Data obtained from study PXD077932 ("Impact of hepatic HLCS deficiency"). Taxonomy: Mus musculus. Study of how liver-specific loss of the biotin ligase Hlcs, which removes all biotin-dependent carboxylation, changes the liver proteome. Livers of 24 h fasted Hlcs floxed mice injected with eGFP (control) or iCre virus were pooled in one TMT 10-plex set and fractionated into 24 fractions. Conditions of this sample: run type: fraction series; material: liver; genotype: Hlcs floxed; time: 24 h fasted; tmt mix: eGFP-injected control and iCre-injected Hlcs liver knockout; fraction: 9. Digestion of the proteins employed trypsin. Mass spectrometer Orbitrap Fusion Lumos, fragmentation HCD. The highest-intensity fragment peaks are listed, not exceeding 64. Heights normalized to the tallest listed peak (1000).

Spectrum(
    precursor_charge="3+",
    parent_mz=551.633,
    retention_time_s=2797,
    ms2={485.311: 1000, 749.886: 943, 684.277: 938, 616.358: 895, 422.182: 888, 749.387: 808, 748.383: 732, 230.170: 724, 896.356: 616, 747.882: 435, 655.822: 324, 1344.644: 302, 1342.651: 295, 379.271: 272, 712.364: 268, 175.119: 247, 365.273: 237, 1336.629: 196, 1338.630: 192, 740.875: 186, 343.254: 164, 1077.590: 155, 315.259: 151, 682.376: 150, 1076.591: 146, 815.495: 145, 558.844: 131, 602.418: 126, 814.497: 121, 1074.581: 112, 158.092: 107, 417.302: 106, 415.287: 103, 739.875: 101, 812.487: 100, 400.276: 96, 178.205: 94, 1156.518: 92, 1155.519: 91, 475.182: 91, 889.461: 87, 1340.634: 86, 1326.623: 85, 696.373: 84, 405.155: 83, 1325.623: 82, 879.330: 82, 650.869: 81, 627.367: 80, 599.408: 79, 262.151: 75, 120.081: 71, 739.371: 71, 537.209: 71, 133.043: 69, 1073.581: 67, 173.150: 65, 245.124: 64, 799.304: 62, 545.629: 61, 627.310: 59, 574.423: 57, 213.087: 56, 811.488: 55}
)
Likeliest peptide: [+229.1629]-LGK[+229.1629]PDFDC[+57.0215]SR
ID confidence: very high
Molecular formula: C66[13C]8H119N17[15N]2O21S
Calculated monoisotopic mass: 1651.8758 Da
Explained intensity: 52%
Backbone bonds with an ion: 9 of 9
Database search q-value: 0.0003
Protein match: FAD-linked sulfhydryl oxidase ALR (Gfer, P56213)
Residues whose order the peaks leave open: none
Peak annotations: {"485.31": "b5++", "684.28": "y5", "616.36": "b7++", "422.18": "y3", "230.17": "whole tag", "896.36": "y7", "655.82": "y9++", "379.27": "b3++", "175.12": "y1", "343.25": "b1", "315.26": "a1", "558.84": "b6++", "158.09": "y1-NH3", "415.29": "GK[+229.1629] internal", "400.28": "b2", "475.18": "PDFD internal", "696.37": "b8++", "405.16": "y3-NH3", "879.33": "y7-NH3", "627.37": "GK[+229.1629]PD internal", "262.15": "y2", "120.08": "imm. F", "537.21": "y4", "133.04": "imm. C(cam)", "245.12": "y2-NH3", "799.30": "y6", "545.63": "p-H2O+++", "627.31": "y8++", "213.09": "PD internal"}